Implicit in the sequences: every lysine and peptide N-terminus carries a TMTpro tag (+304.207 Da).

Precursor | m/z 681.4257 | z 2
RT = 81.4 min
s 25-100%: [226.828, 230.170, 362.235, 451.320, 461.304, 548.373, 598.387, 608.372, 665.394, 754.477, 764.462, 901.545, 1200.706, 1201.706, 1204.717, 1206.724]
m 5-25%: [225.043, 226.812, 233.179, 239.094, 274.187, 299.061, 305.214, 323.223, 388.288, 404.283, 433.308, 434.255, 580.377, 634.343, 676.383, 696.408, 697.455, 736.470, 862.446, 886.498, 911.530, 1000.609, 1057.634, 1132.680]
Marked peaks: 451.320 (y1 +K) | 598.387 (y2 +F) | 697.455 (y3 +V) | 754.477 (y4 +G) | 901.545 (y5 +F) | 1000.609 (y6 +V) | 362.235 (b1 +G) | 461.304 (b2 +V) | 608.372 (b3 +F) | 665.394 (b4 +G) | 764.462 (b5 +V) | 911.530 (b6 +F) | 736.470 (y4-H2O) | 433.308 (a2) | 580.377 (a3) | 305.214 (whole tag)
Candidate: GVFGVFK (confidence 0.99)
Formula: C54[13C]14H106N10[15N]4O14; Calculated mass: 1360.8364 Da; Share of listed intensity explained: 47%; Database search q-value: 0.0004; Source protein: Tetraacyldisaccharide 4'-kinase (lpxK, Q6MMX4); Order not fixed by the main ion series: none

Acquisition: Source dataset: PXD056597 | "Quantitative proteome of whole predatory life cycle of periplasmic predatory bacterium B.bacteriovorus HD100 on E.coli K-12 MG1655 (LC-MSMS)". The sample analysed here came from Bdellovibrio bacteriovorus HD100. Sample conditions: strain: HD100 and K-12 MG1655; material: cell pellet; genotype: wild type; medium: Ca/HEPES buffer. The proteins were cleaved with trypsin. Spectrometer: Orbitrap Fusion Lumos.